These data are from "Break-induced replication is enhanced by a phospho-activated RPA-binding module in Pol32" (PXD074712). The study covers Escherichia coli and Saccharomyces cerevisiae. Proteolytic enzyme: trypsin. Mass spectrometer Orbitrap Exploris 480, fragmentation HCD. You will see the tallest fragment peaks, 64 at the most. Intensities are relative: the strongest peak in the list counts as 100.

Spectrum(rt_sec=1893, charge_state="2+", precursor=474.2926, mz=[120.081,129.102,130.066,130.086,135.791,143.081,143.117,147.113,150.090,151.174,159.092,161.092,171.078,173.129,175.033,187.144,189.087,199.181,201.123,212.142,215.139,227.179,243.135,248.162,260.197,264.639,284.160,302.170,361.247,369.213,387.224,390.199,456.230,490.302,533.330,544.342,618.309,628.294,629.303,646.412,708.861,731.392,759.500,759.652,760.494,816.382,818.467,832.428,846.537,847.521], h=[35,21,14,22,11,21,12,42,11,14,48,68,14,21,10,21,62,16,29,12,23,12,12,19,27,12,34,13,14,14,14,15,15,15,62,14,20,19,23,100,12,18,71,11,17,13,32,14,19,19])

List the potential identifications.
1. TSLLTATLK	99%

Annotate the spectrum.
129.10 = y1-H2O | 130.09 = y1-NH3 | 147.11 = y1 | 161.09 = a2 | 171.08 = b2-H2O | 173.13 = int SL-CO | 187.14 = int LT-CO | 189.09 = b2 | 201.12 = int SL | 215.14 = int LT | 260.20 = y2 | 284.16 = b3-H2O | 302.17 = b3 | 361.25 = y3 | 387.22 = int LTAT | 533.33 = y5 | 646.41 = y6 | 759.50 = y7 | 846.54 = y8

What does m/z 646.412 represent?
m/z 646.412, ion y6, the last 6 residues (LTATLK), charge 1+.

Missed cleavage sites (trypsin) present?
No.

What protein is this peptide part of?
33 kDa chaperonin (hslO, P0A6Y7, Escherichia coli), residues 52 to 60.

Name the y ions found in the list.
y1, y2, y3, y5, y6, y7 and y8.